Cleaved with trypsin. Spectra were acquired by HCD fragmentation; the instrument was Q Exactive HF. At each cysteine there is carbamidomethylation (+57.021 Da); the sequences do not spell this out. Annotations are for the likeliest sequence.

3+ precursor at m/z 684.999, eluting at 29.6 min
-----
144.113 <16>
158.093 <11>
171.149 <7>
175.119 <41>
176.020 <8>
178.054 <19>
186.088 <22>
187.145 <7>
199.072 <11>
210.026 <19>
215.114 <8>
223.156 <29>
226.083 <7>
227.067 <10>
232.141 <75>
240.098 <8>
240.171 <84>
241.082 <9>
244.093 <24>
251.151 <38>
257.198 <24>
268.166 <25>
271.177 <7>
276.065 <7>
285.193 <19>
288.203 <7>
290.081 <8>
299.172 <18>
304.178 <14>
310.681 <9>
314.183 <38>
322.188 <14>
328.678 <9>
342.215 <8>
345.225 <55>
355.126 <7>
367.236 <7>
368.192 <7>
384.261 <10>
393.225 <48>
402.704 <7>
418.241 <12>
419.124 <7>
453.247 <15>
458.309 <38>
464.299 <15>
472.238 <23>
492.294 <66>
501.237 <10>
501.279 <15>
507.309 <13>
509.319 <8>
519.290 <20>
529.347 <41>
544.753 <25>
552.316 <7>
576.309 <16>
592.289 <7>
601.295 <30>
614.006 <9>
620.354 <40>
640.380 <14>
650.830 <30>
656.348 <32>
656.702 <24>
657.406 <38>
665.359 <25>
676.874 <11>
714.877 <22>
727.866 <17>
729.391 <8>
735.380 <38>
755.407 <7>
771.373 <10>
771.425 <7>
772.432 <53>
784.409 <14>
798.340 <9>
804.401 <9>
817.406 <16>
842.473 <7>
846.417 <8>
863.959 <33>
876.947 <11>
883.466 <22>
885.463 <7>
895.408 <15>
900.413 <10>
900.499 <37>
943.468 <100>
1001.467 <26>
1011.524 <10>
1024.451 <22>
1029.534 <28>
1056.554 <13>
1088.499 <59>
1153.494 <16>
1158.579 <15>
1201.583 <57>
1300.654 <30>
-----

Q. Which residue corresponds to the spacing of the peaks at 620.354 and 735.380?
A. The difference is 115.026, which corresponds to aspartate (D), residue mass 115.027.

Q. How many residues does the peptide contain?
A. It has 18 residues.

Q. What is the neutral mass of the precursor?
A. Using (m/z − 1.00728) × 3, the mass is 2051.975 Da.

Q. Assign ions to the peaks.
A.
ion	m/z
y1-NH3	158.093
y1	175.119
y2-NH3	215.114
a2	223.156
y2	232.141
QD internal	244.093
b2	251.151
DC internal	276.065
CE internal	290.081
AVQ internal	299.172
b3-H2O	304.178
b6++	310.681
b3	322.188
y3	345.225
b7++	368.192
b4	393.225
CEE internal	419.124
y4	458.309
a5	464.299
b5	492.294
y5	529.347
b6	620.354
y6-NH3	640.380
y6	657.406
b7	735.380
y7-NH3	755.407
y7	772.432
b14++	798.340
y8-NH3	883.466
b8	895.408
y8	900.499
y9-H2O	1011.524
b9	1024.451
y9	1029.534
b10	1153.494
y10	1158.579

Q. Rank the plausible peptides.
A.
1. HIAAVQDCEEQDQALLGR - 0.99